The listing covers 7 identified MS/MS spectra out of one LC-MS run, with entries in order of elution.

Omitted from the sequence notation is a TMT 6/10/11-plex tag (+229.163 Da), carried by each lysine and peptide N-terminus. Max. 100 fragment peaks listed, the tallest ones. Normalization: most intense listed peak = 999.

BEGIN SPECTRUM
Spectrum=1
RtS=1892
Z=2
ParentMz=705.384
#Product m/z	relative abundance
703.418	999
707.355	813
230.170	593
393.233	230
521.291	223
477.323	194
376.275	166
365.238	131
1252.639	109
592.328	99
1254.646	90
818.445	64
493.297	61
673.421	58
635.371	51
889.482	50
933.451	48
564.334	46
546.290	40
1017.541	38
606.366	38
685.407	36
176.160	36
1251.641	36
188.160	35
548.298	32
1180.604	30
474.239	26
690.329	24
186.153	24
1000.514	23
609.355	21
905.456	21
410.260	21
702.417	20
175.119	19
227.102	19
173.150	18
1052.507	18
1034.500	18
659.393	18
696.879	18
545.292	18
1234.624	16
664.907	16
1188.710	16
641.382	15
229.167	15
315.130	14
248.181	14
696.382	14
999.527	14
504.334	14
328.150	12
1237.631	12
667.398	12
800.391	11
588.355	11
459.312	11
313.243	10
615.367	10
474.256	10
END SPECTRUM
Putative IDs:
#1 YQADPETK, probability 99%
Matched peaks: 376.275 y1 | 477.323 y2 | 606.366 y3 | 703.418 y4 | 818.445 y5 | 889.482 y6 | 1017.541 y7 | 393.233 b1 | 521.291 b2 | 592.328 b3 | 707.355 b4 | 933.451 b6 | 1034.500 b7 | 459.312 y2-H2O | 588.355 y3-H2O | 685.407 y4-H2O | 999.527 y7-H2O | 1000.514 y7-NH3 | 690.329 b4-NH3 | 365.238 a1 | 493.297 a2 | 564.334 a3 | 905.456 a6 | 696.382 precursor-H2O++ | 696.879 precursor-NH3++ | 227.102 PE internal | 315.130 QAD internal | 328.150 PET internal | 230.170 cleaved tag

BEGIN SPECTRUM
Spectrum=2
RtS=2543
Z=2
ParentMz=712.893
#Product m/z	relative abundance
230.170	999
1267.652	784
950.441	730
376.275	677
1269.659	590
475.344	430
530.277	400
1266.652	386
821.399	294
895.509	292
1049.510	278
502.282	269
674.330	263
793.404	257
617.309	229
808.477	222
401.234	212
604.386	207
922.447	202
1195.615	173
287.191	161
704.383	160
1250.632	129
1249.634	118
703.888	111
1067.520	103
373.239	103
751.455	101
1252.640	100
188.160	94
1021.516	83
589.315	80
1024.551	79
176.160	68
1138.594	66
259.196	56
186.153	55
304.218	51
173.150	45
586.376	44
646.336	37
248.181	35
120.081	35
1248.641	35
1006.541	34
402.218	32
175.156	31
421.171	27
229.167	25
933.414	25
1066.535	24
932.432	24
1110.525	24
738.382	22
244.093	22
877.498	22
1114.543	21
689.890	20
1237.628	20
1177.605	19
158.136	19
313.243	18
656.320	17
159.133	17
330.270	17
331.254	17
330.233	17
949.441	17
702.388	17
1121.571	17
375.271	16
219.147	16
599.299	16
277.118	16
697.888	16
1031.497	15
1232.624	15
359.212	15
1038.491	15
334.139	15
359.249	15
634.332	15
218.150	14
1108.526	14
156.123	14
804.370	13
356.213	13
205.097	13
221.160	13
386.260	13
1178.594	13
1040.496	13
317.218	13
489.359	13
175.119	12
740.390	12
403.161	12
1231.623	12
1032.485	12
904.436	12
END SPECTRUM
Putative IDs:
#1 GNESGFEVK, probability 99%
Matched peaks: 376.275 y1 | 475.344 y2 | 604.386 y3 | 751.455 y4 | 808.477 y5 | 895.509 y6 | 1024.551 y7 | 1138.594 y8 | 287.191 b1 | 401.234 b2 | 530.277 b3 | 617.309 b4 | 674.330 b5 | 821.399 b6 | 950.441 b7 | 1049.510 b8 | 359.249 y1-NH3 | 586.376 y3-H2O | 877.498 y6-H2O | 1006.541 y7-H2O | 1121.571 y8-NH3 | 599.299 b4-H2O | 656.320 b5-H2O | 804.370 b6-NH3 | 932.432 b7-H2O | 933.414 b7-NH3 | 1031.497 b8-H2O | 1032.485 b8-NH3 | 259.196 a1 | 373.239 a2 | 502.282 a3 | 589.315 a4 | 646.336 a5 | 793.404 a6 | 922.447 a7 | 1021.516 a8 | 703.888 precursor-H2O++ | 704.383 precursor-NH3++ | 205.097 GF internal | 244.093 NE internal | 277.118 FE internal | 334.139 GFE internal | 421.171 ESGF internal | 120.081 imm. F | 230.170 cleaved tag

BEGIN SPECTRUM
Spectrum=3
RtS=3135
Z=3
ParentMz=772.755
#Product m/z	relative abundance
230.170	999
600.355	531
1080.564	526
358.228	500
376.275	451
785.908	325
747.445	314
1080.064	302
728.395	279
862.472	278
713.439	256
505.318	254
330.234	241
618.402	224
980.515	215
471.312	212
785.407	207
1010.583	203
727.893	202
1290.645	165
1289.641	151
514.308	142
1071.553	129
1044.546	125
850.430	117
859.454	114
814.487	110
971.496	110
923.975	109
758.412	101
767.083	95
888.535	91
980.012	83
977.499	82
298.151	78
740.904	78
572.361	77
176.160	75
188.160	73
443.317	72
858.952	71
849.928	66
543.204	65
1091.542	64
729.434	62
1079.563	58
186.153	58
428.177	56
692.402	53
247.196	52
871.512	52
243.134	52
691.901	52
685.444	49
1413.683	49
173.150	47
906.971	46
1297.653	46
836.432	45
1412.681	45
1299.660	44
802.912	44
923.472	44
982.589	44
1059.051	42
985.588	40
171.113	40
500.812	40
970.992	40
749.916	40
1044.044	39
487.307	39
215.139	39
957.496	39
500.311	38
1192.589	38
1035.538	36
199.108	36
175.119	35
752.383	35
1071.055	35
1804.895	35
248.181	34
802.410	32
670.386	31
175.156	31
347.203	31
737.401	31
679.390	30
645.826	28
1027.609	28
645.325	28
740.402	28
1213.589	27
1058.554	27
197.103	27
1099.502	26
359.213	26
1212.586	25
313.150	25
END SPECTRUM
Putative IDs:
#1 QLEITGRPTNDDELEK, probability 99%
Matched peaks: 376.275 y1 | 505.318 y2 | 618.402 y3 | 747.445 y4 | 862.472 y5 | 977.499 y6 | 1091.542 y7 | 1192.589 y8 | 1289.641 y9 | 645.325 y9++ | 802.410 y12++ | 858.952 y13++ | 923.472 y14++ | 980.012 y15++ | 358.228 b1 | 471.312 b2 | 600.355 b3 | 713.439 b4 | 814.487 b5 | 871.512 b6 | 1027.609 b7 | 514.308 b7++ | 670.386 b10++ | 727.893 b11++ | 785.407 b12++ | 849.928 b13++ | 970.992 b15++ | 487.307 y2-H2O | 729.434 y4-H2O | 971.496 y15-NH3++ | 1010.583 b7-NH3 | 330.234 a1 | 443.317 a2 | 572.361 a3 | 685.444 a4 | 767.083 precursor-NH3+++ | 171.113 PT-CO internal | 199.108 PT internal | 215.139 IT internal | 243.134 LE internal | 313.150 PTN internal | 428.177 PTND internal | 543.204 PTNDD internal | 230.170 cleaved tag | 645.826 y9++ iso1 | 728.395 b11++ iso1 | 785.908 b12++ iso1 | 802.912 y12++ iso1 | 850.430 b13++ iso1 | 859.454 y13++ iso1 | 1290.645 y9 iso1

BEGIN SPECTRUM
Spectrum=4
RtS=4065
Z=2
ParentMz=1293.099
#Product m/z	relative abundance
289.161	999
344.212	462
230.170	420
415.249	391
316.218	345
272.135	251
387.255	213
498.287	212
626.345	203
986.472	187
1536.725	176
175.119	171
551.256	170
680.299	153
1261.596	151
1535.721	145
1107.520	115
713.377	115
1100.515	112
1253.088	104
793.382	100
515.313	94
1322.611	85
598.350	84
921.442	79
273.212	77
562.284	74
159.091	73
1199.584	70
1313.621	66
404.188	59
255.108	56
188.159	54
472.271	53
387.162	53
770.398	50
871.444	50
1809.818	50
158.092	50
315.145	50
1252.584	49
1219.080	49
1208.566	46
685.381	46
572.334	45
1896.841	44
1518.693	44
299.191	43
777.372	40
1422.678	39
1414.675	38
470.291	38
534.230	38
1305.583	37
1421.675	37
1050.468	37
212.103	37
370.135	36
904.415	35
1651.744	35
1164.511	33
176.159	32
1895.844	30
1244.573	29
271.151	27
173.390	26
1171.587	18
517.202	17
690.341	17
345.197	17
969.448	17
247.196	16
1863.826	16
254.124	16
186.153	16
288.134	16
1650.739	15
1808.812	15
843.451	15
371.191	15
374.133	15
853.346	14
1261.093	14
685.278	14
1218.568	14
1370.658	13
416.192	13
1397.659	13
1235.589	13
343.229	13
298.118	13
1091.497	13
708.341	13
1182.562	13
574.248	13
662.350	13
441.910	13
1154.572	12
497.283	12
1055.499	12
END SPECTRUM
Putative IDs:
#1 NAM(+15.99)QSGTDNVNTWQIEFDNR, probability 99%
Matched peaks: 175.119 y1 | 289.161 y2 | 404.188 y3 | 551.256 y4 | 680.299 y5 | 793.382 y6 | 921.442 y7 | 1107.520 y8 | 1208.566 y9 | 1322.611 y10 | 1421.675 y11 | 1535.721 y12 | 1650.739 y13 | 1808.812 y15 | 1895.844 y16 | 344.212 b1 | 415.249 b2 | 562.284 b3 | 690.341 b4 | 777.372 b5 | 1050.468 b8 | 1164.511 b9 | 158.092 y1-NH3 | 271.151 y2-H2O | 272.135 y2-NH3 | 387.162 y3-NH3 | 534.230 y4-NH3 | 904.415 y7-NH3 | 1305.583 y10-NH3 | 1518.693 y12-NH3 | 498.287 b3-CH4SO | 626.345 b4-CH4SO | 713.377 b5-CH4SO | 770.398 b6-CH4SO | 871.444 b7-CH4SO | 986.472 b8-CH4SO | 1100.515 b9-CH4SO | 1199.584 b10-CH4SO | 1313.621 b11-CH4SO | 1414.675 b12-CH4SO | 316.218 a1 | 387.255 a2 | 662.350 a4 | 1261.093 precursor-CH4SO++ | 288.134 TW internal | 315.145 WQ internal | 371.191 QIE internal | 416.192 TWQ internal | 159.091 imm. W | 230.170 cleaved tag | 1422.678 y11 iso1 | 1536.725 y12 iso1 | 1896.841 y16 iso1

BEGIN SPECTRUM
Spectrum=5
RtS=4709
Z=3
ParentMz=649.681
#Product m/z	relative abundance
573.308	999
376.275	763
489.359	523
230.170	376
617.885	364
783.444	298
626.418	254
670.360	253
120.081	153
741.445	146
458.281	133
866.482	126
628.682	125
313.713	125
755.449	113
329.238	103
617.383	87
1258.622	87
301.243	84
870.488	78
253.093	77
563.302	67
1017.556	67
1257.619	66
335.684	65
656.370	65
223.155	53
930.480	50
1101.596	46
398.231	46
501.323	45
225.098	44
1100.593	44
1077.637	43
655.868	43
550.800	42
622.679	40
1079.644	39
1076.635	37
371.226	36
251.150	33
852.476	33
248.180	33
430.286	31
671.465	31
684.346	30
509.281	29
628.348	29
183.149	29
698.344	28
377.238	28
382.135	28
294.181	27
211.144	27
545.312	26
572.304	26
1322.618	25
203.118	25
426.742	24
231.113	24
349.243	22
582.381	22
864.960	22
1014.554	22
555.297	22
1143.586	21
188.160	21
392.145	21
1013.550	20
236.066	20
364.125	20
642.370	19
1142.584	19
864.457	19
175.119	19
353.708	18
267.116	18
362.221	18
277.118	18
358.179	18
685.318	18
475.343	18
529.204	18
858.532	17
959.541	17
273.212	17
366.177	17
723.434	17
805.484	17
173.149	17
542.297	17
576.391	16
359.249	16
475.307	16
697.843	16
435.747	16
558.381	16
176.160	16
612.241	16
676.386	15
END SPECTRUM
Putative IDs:
#1 VEDPLM(+15.99)FEDHIK, probability 99%
Matched peaks: 376.275 y1 | 489.359 y2 | 626.418 y3 | 313.713 y3++ | 741.445 y4 | 371.226 y4++ | 870.488 y5 | 435.747 y5++ | 1017.556 y6 | 509.281 y6++ | 329.238 b1 | 458.281 b2 | 573.308 b3 | 670.360 b4 | 783.444 b5 | 930.480 b6 | 359.249 y1-NH3 | 723.434 y4-H2O | 362.221 y4-H2O++ | 852.476 y5-H2O | 426.742 y5-H2O++ | 1100.593 y7-CH4SO | 555.297 b3-H2O | 866.482 b6-CH4SO | 1013.550 b7-CH4SO | 1142.584 b8-CH4SO | 1257.619 b9-CH4SO | 301.243 a1 | 430.286 a2 | 545.312 a3 | 642.370 a4 | 755.449 a5 | 628.348 precursor-CH4SO+++ | 183.149 PL-CO internal | 211.144 PL internal | 223.155 HI-CO internal | 225.098 DH-CO internal | 251.150 HI internal | 253.093 DH internal | 277.118 FE internal | 358.179 PLM(+15.99) internal | 364.125 EDH-H2O internal | 366.177 DHI internal | 382.135 EDH internal | 392.145 FED internal | 529.204 FEDH internal | 120.081 imm. F | 230.170 cleaved tag | 1014.554 b7-CH4SO iso1 | 1101.596 y7-CH4SO iso1 | 1143.586 b8-CH4SO iso1 | 1258.622 b9-CH4SO iso1

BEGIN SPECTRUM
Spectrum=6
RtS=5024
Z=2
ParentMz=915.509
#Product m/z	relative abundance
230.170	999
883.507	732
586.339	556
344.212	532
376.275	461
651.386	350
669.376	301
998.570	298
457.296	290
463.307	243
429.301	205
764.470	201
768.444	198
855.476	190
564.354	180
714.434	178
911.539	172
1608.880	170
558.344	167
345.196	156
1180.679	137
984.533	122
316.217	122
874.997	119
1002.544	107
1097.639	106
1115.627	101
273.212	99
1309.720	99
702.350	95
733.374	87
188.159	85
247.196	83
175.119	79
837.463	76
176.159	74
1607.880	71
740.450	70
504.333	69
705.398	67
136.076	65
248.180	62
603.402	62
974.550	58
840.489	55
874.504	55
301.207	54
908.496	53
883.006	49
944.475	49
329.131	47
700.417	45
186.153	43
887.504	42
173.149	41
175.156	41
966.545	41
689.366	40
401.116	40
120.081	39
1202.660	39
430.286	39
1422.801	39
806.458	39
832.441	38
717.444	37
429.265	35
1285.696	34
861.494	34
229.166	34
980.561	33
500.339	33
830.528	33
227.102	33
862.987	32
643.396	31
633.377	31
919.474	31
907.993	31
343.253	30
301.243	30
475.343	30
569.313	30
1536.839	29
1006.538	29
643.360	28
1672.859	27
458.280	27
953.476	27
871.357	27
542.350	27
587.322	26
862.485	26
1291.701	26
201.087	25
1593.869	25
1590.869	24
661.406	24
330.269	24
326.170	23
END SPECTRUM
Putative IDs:
#1 NLEM(+15.99)VSFLSTSK, probability 99%
Matched peaks: 376.275 y1 | 463.307 y2 | 564.354 y3 | 651.386 y4 | 764.470 y5 | 911.539 y6 | 998.570 y7 | 1097.639 y8 | 344.212 b1 | 457.296 b2 | 586.339 b3 | 733.374 b4 | 832.441 b5 | 919.474 b6 | 633.377 y4-H2O | 980.561 y7-H2O | 1180.679 y9-CH4SO | 1309.720 y10-CH4SO | 1422.801 y11-CH4SO | 569.313 b3-NH3 | 669.376 b4-CH4SO | 768.444 b5-CH4SO | 855.476 b6-CH4SO | 1002.544 b7-CH4SO | 1115.627 b8-CH4SO | 1202.660 b9-CH4SO | 316.217 a1 | 429.301 a2 | 558.344 a3 | 883.507 precursor-CH4SO++ | 120.081 imm. F | 230.170 cleaved tag

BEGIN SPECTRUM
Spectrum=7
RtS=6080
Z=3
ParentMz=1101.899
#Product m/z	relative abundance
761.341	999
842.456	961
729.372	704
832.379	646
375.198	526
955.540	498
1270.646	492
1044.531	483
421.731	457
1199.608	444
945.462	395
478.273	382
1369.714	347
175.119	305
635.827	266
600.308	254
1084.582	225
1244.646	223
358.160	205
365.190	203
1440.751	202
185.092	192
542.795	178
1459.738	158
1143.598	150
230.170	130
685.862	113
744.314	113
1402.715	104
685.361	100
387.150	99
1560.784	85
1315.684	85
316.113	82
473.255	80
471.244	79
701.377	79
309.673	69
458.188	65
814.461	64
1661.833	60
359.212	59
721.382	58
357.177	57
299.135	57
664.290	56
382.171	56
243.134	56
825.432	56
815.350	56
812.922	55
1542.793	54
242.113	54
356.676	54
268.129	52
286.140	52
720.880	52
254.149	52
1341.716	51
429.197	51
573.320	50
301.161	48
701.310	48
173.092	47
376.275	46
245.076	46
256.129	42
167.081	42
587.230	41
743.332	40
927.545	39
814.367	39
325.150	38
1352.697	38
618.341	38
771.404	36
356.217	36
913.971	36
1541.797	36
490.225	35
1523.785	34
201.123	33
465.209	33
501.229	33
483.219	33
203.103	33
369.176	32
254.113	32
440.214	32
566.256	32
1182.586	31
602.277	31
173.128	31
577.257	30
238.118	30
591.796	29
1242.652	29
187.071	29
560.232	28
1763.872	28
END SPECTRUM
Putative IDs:
#1 ENQQLLEDAVATTTTGSATVVLAPSSDAER, probability 99%
Matched peaks: 175.119 y1 | 375.198 y3 | 490.225 y4 | 577.257 y5 | 664.290 y6 | 761.341 y7 | 832.379 y8 | 945.462 y9 | 1044.531 y10 | 1143.598 y11 | 1244.646 y12 | 1315.684 y13 | 1402.715 y14 | 1459.738 y15 | 1560.784 y16 | 1661.833 y17 | 359.212 b1 | 473.255 b2 | 729.372 b4 | 842.456 b5 | 955.540 b6 | 1084.582 b7 | 1199.608 b8 | 1270.646 b9 | 1369.714 b10 | 1440.751 b11 | 1541.797 b12 | 560.232 y5-NH3 | 743.332 y7-H2O | 744.314 y7-NH3 | 814.367 y8-H2O | 815.350 y8-NH3 | 825.432 b5-NH3 | 1182.586 b8-NH3 | 1352.697 b10-NH3 | 1523.785 b12-H2O | 573.320 a3 | 701.377 a4 | 814.461 a5 | 927.545 a6 | 1242.652 a9 | 1341.716 a10 | 167.081 PS-H2O internal | 173.092 AT internal | 173.128 TV-CO internal | 185.092 PS internal | 187.071 DA internal | 201.123 TV internal | 203.103 TT internal | 238.118 APS-H2O internal | 243.134 LE internal | 245.076 ED internal | 256.129 APS internal | 286.140 DAV internal | 316.113 EDA internal | 356.217 LLE internal | 357.177 DAVA internal | 358.160 LED internal | 387.150 PSSD internal | 429.197 LEDA internal | 458.188 PSSDA internal | 471.244 LLED internal | 587.230 PSSDAE internal | 230.170 cleaved tag | 1542.793 b12 iso1

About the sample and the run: The sample material stems from Drosophila melanogaster. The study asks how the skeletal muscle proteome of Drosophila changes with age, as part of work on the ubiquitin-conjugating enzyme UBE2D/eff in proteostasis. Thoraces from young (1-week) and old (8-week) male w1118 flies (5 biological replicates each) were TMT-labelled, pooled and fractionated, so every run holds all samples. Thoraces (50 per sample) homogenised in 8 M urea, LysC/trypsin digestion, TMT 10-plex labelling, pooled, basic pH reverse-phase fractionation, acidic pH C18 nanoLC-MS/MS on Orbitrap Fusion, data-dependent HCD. Peptides were generated by digestion with trypsin. Instrument: Orbitrap Fusion, HCD.